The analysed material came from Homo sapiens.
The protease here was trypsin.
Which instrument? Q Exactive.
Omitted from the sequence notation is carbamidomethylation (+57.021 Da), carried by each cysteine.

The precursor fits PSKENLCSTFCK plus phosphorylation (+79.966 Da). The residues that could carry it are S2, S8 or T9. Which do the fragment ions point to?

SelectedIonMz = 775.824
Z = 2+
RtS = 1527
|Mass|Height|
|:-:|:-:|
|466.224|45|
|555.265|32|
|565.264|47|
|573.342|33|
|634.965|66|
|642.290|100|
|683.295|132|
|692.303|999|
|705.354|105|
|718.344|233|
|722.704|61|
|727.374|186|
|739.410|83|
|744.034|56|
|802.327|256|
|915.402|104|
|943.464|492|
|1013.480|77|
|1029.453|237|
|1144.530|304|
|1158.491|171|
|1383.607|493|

The residue carrying it is S2: PS[Phospho]KENLCSTFCK. Placement on S2 fits y6 at 802.327, y8 at 1029.453 and y9 at 1158.491; placement on S8 does not. S2 accounts for y6 at 802.327, y8 at 1029.453 and y9 at 1158.491, which T9 cannot do.

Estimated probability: 99%
Assigned peaks:
- y4, 555.265
- y5, 642.290
- y6, 802.327
- y7, 915.402
- y8, 1029.453
- y9, 1158.491